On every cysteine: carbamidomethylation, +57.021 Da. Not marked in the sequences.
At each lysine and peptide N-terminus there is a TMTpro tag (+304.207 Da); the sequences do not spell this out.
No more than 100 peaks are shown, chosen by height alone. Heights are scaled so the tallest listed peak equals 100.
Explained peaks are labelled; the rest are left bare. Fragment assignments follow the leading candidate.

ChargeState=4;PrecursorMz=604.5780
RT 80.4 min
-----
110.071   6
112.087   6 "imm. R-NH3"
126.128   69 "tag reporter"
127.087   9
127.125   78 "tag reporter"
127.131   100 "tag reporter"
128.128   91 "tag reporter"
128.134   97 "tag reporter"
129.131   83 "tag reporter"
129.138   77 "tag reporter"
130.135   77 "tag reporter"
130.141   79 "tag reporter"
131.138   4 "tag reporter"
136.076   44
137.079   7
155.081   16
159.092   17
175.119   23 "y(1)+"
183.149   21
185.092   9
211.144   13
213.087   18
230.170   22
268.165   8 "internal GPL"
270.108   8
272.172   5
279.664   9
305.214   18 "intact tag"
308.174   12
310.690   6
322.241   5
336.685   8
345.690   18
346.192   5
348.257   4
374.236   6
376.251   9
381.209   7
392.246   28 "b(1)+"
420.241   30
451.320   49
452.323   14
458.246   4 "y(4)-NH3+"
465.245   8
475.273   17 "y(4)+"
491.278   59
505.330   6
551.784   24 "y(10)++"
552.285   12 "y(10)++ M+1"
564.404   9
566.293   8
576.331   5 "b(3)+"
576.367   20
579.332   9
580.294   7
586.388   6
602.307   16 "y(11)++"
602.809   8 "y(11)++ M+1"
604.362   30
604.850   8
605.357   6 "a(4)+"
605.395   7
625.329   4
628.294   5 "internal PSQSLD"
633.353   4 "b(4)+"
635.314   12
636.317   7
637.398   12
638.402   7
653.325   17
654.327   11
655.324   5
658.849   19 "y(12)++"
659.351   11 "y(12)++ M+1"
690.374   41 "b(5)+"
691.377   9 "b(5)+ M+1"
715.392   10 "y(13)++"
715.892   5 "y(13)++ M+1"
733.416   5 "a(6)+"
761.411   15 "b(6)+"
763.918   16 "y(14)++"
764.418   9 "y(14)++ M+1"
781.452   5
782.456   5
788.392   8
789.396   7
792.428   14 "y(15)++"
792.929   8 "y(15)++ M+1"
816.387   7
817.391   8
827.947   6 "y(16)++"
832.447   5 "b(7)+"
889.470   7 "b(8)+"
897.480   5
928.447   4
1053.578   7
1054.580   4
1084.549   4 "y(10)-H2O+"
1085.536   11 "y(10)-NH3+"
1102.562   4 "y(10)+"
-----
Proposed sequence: SPSGGAAGPLLTPSQSLDGSRR
Confidence in the match: 99%
Error: -0.4 ppm | Bond coverage: 13 of 21 | From protein: BTB/POZ domain-containing protein KCTD12 (KCTD12, Q96CX2) | Position in protein: 185-206 | Organism: Homo sapiens | Neutral mass: 2414.283 Da

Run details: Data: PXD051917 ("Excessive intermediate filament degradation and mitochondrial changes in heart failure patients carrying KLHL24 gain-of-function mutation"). Organism: Homo sapiens. Proteolysis: trypsin. Data were collected with HCD fragmentation on Orbitrap Exploris 480.